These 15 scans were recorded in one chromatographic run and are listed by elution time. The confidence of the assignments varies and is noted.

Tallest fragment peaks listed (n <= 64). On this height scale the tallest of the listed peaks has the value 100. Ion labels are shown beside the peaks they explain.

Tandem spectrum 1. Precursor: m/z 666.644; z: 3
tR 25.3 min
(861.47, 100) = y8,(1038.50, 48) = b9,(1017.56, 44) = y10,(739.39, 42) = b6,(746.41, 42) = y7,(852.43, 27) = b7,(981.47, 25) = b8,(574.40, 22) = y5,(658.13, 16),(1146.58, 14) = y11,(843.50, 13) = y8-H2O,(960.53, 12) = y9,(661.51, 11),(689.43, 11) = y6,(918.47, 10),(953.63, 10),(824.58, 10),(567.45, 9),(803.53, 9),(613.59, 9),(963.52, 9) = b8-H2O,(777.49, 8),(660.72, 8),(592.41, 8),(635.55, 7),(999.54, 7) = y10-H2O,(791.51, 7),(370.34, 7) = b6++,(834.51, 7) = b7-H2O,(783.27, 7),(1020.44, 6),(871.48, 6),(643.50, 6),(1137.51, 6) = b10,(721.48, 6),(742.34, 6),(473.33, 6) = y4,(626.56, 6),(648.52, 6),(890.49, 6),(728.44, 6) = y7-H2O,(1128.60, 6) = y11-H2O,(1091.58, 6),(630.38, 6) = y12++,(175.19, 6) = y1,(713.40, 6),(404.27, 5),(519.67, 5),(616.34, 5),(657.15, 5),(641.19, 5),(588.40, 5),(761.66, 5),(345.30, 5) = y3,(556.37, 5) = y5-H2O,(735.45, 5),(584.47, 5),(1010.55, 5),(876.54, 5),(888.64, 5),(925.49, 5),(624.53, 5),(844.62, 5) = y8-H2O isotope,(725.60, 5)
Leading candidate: VH(+57.02)NTDDLEGVDGDTQAVR
Conf.: 25%
Runners-up: VHNTDD(+57.02)LEGVDGDTQAVR 15%; VHNTD(+57.02)DLEGVDGDTQAVR 15%; (+57.02)-VHNTDDLEGVDGDTQAVR 15%
Positional isomers that this scan does not fully resolve.
Observed mass: 1996.910 Da

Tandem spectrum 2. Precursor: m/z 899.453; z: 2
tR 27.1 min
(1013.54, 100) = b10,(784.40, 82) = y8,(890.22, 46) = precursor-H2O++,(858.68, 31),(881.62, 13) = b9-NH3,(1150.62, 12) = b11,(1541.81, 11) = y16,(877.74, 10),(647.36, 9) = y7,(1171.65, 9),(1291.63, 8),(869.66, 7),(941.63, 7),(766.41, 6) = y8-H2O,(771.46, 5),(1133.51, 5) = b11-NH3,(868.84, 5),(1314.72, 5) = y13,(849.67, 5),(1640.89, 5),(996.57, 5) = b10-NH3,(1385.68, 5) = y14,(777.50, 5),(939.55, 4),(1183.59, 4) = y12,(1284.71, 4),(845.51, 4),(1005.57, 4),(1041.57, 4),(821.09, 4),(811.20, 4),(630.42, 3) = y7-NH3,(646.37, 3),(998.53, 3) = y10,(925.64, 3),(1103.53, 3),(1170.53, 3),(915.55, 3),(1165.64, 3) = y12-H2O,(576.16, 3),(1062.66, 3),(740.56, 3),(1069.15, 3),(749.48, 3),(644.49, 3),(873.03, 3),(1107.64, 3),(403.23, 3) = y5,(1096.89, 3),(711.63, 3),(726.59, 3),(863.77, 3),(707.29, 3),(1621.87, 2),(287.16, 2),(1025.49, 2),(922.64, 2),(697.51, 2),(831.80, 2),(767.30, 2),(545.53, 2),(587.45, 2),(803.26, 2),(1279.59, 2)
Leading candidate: VRGVAMNAVDHPFGGGGR selected as M+1
Conf.: 99%
Chemical formula: C76H121N27O22S | Monoisotopic mass: 1795.8900 Da | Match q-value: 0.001 | Observed mass: 1796.891 Da (M+1 peak) | Residues the ladder does not order: V1-R2, G3-V4, N7-A8, V9-D10, P12-F13, G14-R18

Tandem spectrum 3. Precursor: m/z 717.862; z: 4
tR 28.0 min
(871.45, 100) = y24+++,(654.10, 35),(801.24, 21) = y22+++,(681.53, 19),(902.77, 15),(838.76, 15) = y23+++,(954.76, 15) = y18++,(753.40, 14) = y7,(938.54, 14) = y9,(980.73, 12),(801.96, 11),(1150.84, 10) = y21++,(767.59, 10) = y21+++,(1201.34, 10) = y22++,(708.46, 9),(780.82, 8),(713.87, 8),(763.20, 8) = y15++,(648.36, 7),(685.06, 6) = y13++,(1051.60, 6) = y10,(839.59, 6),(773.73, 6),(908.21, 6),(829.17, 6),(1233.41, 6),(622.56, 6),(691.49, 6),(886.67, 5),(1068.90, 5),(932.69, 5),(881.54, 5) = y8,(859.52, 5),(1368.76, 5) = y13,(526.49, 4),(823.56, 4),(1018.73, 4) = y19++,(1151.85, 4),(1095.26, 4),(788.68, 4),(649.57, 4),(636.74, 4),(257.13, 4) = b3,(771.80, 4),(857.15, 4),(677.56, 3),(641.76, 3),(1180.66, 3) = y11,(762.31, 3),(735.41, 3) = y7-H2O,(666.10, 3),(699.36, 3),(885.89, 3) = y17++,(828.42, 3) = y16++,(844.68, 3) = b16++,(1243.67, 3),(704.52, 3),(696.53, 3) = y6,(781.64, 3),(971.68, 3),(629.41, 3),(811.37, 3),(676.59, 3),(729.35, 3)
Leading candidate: AGQPLTYTKHDMGVSTEIGKGSGELYK selected as M+1
Conf.: 99%
Chemical formula: C125H199N33O42S | Monoisotopic mass: 2866.4171 Da | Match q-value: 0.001 | Observed mass: 2867.419 Da (M+1 peak) | Residues the ladder does not order: A1-Q3, Y7-T8, G13-V14, S15-T16, S22-K27

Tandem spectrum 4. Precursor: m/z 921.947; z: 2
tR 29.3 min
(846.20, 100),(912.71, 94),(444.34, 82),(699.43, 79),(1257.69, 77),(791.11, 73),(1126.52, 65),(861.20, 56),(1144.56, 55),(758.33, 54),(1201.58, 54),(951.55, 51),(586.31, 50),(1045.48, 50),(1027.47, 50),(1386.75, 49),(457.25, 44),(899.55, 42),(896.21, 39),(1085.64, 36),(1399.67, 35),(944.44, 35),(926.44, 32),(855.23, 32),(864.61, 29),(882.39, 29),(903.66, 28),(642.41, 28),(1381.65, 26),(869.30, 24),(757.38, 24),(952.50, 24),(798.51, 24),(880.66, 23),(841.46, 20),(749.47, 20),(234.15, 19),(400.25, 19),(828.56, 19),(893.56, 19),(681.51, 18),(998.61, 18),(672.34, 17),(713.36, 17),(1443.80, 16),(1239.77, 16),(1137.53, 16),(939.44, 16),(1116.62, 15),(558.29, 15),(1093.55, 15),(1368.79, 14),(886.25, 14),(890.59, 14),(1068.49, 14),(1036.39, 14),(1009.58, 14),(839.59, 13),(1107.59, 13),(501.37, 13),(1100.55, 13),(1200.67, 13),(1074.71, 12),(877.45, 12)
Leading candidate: unknown
Observed mass: 1841.879 Da

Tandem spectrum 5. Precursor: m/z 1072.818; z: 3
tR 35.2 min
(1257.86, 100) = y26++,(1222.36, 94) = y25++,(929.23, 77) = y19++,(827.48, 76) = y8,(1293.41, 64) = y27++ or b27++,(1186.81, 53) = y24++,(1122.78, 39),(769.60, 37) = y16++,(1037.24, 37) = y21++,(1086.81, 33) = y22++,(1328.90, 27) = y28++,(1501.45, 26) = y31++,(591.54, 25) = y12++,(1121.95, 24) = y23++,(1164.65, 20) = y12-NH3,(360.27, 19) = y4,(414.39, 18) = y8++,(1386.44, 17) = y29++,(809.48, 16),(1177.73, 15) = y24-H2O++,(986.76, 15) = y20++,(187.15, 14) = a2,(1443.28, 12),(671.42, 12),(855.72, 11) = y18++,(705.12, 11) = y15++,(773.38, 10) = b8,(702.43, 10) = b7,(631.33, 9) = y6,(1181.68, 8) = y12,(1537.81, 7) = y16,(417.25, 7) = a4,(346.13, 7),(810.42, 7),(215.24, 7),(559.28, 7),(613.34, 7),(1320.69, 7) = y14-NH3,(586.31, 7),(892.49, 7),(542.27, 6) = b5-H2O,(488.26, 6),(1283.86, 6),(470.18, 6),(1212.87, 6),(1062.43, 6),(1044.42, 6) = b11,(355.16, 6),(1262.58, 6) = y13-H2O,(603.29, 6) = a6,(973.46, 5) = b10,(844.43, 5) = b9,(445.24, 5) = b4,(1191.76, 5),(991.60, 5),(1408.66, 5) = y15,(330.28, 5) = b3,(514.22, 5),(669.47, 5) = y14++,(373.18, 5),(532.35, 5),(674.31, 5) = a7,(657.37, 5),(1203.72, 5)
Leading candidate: DVDDDAAAAEAVTDFGDEAGVPAADPVRDGAGR selected as M+1
Conf.: 99%
Chemical formula: C132H203N39O55 | Monoisotopic mass: 3214.4287 Da | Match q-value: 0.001 | Observed mass: 3215.432 Da (M+1 peak) | Residues the ladder does not order: D1-V2, G16-D17, G20-V21, P22-D25, P26-V27, R28-D29, G30-R33

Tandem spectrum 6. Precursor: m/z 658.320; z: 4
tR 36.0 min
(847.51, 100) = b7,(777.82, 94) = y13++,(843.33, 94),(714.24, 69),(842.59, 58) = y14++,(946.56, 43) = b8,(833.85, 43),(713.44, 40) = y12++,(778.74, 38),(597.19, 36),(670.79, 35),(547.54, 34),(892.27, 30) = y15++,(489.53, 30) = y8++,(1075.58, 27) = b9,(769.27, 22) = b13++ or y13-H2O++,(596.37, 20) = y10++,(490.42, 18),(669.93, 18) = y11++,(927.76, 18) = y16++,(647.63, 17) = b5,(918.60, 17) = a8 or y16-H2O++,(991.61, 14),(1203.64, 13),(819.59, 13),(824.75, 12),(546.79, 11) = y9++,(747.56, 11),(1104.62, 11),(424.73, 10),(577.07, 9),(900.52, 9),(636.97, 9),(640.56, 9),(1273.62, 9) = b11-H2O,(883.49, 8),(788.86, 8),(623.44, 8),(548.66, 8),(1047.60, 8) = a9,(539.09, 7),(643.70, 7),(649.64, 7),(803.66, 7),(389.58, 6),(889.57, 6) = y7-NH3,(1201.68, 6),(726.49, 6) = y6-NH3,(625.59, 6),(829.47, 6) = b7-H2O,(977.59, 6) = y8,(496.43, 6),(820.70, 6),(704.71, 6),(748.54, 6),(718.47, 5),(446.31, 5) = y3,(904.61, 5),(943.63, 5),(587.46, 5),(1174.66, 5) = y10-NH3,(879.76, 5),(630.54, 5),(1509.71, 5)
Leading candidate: FREDVEAVEESFVDAYTPVRDR selected as M+1
Conf.: 99%
Chemical formula: C115H173N31O40 | Monoisotopic mass: 2628.2456 Da | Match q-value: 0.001 | Observed mass: 2629.251 Da (M+1 peak) | Residues the ladder does not order: F1-V5, A15-V19, R20-R22

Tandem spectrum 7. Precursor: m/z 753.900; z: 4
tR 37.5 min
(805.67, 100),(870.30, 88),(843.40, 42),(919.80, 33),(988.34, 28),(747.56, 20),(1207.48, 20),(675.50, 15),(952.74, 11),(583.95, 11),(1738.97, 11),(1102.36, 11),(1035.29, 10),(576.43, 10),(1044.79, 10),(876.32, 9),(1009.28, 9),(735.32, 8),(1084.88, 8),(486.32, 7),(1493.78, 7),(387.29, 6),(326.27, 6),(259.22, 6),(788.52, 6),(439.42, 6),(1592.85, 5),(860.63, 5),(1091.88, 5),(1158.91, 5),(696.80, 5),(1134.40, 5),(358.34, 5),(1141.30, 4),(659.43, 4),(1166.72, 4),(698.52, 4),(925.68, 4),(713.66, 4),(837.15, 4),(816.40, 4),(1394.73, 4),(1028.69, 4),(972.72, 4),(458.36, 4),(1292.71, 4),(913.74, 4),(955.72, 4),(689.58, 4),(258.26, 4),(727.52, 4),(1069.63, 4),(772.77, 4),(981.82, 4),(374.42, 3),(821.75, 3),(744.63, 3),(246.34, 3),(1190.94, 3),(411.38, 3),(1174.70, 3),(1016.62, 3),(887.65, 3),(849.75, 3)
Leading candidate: no peptide assigned
Observed mass: 3011.571 Da

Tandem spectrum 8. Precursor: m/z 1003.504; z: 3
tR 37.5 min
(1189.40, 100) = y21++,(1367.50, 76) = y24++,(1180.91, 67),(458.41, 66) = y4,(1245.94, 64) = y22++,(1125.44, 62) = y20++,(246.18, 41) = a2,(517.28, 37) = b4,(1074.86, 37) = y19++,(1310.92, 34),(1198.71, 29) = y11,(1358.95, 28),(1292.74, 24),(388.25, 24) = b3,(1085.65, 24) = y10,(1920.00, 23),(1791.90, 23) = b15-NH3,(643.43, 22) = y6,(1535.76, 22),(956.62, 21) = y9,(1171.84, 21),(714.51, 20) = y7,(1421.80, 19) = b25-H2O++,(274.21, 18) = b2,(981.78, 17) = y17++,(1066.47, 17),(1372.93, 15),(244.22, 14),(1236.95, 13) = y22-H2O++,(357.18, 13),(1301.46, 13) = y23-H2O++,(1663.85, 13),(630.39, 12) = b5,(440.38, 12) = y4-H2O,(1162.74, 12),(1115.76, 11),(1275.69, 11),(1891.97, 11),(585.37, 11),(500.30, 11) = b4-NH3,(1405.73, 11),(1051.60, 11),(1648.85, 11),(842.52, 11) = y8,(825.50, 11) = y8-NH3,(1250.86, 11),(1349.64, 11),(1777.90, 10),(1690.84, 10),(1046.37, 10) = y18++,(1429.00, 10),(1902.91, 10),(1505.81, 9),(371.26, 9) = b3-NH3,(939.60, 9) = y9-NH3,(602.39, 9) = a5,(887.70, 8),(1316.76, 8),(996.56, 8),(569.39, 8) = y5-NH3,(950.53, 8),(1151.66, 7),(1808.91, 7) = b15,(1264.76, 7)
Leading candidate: C(+57.02)LNEIQTGEFAREFILENQAGQPTLK selected as M+2
Conf.: 90%
Runners-up: C(+57.02)LNEIQ(+0.98)TGEFAREFILENQAGQPTLK selected as M+1 10%
The extra dalton could be deamidation or an isotope peak.
Chemical formula: C131H208N36O43S | Monoisotopic mass: 3005.4917 Da | Observed mass: 3007.490 Da (M+2 peak) | Residues the ladder does not order: C1-L2, F10-I15, G21-Q22, P23-K26

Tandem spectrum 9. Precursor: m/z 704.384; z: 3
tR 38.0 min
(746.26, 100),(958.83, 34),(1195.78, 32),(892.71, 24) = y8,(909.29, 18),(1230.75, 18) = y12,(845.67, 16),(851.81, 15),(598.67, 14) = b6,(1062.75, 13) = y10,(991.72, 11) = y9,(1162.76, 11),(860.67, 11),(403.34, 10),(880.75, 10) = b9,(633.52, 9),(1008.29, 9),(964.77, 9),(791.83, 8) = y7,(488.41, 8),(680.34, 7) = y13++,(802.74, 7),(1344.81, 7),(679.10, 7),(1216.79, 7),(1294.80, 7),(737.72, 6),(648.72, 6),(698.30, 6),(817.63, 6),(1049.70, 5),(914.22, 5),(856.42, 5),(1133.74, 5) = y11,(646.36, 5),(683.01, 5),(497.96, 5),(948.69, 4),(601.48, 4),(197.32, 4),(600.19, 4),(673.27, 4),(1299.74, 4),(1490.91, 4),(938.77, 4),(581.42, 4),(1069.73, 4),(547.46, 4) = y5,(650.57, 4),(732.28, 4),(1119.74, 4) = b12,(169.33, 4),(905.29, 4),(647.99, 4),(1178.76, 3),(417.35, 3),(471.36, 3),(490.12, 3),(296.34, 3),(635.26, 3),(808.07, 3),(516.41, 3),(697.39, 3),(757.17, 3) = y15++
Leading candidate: TAAQILPGQPAAVTLMSDAVR selected as M+1
Conf.: 55%
Observed mass: 2110.130 Da (M+1 peak)

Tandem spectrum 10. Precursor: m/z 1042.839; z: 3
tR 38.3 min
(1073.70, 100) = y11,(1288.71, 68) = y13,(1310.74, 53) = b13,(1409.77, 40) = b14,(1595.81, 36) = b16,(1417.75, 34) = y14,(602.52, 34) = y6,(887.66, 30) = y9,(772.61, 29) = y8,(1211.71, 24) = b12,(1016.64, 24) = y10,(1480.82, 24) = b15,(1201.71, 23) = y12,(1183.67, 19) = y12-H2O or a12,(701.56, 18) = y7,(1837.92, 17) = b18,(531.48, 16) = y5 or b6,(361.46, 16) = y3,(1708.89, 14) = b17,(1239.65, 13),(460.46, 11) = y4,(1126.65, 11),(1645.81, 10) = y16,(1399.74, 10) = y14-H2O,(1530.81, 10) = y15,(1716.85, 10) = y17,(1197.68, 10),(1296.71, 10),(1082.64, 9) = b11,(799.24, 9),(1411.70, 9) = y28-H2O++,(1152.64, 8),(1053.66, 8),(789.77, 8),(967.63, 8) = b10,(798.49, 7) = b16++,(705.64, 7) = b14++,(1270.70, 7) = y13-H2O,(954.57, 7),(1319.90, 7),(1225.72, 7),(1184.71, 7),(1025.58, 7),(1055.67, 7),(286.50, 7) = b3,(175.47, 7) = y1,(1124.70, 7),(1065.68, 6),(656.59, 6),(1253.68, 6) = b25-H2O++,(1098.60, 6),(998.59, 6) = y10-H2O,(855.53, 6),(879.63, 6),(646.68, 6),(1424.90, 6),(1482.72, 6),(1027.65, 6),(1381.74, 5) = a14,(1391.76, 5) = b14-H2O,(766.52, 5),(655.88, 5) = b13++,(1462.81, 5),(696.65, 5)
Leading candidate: IATASSGELHDEVVADLESQGEDAVAAVADR selected as M+1
Conf.: 99%
Chemical formula: C129H209N37O53 | Monoisotopic mass: 3124.4796 Da | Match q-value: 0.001 | Observed mass: 3125.495 Da (M+1 peak) | Residues the ladder does not order: I1-T3, A4-H10, A29-D30

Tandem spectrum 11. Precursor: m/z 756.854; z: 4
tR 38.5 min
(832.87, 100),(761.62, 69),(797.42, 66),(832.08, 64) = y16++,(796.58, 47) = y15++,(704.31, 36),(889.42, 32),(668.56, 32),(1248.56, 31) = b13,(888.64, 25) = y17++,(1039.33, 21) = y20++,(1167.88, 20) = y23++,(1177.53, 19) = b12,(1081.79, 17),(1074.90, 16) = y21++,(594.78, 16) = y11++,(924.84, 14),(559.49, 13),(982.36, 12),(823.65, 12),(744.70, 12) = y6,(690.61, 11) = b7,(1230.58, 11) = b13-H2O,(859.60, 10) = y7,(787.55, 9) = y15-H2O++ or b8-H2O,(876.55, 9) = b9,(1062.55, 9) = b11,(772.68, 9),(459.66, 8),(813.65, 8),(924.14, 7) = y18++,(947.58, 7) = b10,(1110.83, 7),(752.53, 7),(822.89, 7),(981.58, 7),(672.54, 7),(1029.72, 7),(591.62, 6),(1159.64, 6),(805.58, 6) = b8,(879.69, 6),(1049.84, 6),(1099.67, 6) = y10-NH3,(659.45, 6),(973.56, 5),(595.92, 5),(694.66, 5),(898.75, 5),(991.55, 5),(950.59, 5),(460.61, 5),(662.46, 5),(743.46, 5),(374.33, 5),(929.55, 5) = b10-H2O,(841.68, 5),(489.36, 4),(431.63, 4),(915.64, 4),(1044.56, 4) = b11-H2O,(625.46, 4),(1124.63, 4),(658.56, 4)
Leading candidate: GEFGEAVDAADDALAADAFAAADDAVDKRR selected as M+1
Conf.: 99%
Chemical formula: C127H195N37O49 | Monoisotopic mass: 3022.3904 Da | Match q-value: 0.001 | Observed mass: 3023.387 Da (M+1 peak) | Residues the ladder does not order: G1-V7, A16-F19, A20-D23, A25-R30

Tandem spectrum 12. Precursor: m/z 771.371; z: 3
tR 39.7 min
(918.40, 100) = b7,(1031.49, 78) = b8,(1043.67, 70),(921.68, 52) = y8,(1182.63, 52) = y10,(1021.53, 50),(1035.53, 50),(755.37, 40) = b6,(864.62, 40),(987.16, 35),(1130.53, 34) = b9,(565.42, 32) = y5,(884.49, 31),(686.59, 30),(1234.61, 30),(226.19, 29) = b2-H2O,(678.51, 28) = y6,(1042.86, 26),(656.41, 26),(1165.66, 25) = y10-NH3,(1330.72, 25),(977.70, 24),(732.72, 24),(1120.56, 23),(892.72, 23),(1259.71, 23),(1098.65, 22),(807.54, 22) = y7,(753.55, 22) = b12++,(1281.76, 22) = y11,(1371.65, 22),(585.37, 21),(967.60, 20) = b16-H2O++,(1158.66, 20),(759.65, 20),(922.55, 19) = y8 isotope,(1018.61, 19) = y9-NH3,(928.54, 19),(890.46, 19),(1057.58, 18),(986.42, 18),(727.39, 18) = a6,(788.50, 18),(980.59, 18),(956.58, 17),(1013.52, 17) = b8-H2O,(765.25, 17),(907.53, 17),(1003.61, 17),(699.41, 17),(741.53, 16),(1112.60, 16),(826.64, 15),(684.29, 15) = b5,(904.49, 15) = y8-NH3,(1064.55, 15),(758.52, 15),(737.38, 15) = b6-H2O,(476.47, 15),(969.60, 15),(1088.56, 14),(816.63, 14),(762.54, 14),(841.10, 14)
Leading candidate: ENH(+57.02)DMAYIVFNNEIFGLTK
Conf.: 30%
Runners-up: ENHD(+57.02)MAYIVFNNEIFGLTK 15%; E(+57.02)NHDMAYIVFNNEIFGLTK 10%; (+57.02)-ENHDMAYIVFNNEIFGLTK 10%
Positional isomers that this scan does not fully resolve.
Observed mass: 2311.091 Da

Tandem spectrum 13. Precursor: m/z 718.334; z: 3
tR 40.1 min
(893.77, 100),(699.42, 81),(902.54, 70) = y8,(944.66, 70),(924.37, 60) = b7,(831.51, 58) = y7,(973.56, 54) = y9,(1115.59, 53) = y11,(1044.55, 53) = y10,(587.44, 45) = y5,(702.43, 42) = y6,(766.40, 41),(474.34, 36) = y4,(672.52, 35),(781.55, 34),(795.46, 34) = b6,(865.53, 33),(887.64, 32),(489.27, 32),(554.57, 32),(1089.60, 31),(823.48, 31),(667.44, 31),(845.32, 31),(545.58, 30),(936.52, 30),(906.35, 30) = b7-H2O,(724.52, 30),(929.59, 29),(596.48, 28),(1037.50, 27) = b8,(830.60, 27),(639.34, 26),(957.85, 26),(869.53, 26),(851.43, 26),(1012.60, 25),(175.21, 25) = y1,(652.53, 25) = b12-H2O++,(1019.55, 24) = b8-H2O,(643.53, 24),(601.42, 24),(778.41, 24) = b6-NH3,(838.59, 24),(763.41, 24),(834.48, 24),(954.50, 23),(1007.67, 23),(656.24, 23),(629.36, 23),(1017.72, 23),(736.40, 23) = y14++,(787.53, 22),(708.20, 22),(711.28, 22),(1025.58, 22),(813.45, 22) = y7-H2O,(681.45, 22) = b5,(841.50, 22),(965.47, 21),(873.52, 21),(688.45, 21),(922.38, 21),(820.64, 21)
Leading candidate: WYSDENEIAAAAEDLALDR selected as M+1
Conf.: 99%
Chemical formula: C93H138N24O35 | Monoisotopic mass: 2150.9756 Da | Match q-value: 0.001 | Observed mass: 2151.980 Da (M+1 peak) | Residues the ladder does not order: W1-E5, A16-D18

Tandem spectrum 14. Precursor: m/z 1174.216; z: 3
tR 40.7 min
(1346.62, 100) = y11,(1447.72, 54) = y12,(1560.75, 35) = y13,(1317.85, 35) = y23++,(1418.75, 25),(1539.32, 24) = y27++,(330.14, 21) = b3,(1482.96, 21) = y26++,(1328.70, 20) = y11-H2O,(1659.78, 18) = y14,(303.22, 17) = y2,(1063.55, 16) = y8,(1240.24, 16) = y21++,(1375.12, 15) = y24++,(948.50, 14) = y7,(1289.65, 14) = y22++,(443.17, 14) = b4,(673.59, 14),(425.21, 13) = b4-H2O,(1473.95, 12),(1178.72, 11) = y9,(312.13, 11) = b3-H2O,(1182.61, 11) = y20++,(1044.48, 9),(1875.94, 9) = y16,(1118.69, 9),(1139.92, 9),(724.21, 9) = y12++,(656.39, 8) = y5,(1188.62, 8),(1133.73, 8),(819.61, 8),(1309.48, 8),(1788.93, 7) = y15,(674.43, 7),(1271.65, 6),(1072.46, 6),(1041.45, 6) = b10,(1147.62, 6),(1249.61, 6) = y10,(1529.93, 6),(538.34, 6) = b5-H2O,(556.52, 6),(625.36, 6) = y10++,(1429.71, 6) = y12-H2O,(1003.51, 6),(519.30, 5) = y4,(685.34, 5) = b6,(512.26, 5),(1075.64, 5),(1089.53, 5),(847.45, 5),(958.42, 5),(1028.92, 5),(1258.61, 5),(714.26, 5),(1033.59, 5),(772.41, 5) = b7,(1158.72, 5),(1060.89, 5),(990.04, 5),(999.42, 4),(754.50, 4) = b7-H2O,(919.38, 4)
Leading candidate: EAEILESLGVDMIDESEVLTPADDEYHTDKR selected as M+1
Conf.: 99%
Chemical formula: C149H235N37O59S | Monoisotopic mass: 3518.6247 Da | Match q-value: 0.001 | Observed mass: 3519.626 Da (M+1 peak) | Residues the ladder does not order: E1-E3, M12-E15, E25-Y26, T28-D29, K30-R31

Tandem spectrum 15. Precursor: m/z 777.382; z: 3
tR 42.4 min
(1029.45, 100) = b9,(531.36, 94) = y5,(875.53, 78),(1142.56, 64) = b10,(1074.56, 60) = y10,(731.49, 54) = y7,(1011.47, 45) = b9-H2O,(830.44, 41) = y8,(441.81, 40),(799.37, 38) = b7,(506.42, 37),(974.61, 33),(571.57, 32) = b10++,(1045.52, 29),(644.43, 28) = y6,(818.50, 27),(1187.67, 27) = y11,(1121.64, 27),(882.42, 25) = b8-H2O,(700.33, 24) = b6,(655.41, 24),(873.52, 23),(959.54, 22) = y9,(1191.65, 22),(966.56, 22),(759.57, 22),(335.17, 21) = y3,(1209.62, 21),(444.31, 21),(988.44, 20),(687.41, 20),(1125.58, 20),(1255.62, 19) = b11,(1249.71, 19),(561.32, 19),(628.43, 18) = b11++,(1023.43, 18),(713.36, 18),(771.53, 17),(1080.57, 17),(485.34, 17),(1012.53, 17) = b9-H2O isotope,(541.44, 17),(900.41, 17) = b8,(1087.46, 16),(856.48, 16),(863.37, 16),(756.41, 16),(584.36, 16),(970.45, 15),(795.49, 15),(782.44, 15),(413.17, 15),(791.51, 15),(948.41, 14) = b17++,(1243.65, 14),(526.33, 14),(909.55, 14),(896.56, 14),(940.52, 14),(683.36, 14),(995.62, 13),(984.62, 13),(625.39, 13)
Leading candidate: M(+15.99)PDPENVTEIIDEVSIPVMGK selected as M+1
Conf.: 85%
Runners-up: MP(+15.99)DPENVTEIIDEVSIPVMGK selected as M+1 5%; MPDP(+15.99)ENVTEIIDEVSIPVMGK selected as M+1 5%
Positional isomers that this scan does not fully resolve.
Chemical formula: C100H165N23O36S2 | Monoisotopic mass: 2328.1229 Da | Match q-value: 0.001 | Observed mass: 2329.124 Da (M+1 peak) | Residues the ladder does not order: M1-N6, M19-K21

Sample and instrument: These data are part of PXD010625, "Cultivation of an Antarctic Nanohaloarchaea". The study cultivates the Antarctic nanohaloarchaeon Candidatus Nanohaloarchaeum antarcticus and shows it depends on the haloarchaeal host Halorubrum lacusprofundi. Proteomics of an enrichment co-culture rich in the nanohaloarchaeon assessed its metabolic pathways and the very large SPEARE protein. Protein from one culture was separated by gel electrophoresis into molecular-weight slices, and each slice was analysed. Conditions of this sample: run type: fraction series; organism: Candidatus Nanohaloarchaeum antarcticus with Halorubrum lacusprofundi (enrichment co-culture); material: cells (whole cell protein extract); extract: SDS-PAGE gel slice, in-gel trypsin digest; fraction: gel slice below 52 kDa. Proteins were proteolysed with trypsin. What were the spectra measured on? Orbitrap Fusion Lumos. The fragment scans are low resolution (about ±0.5 m/z).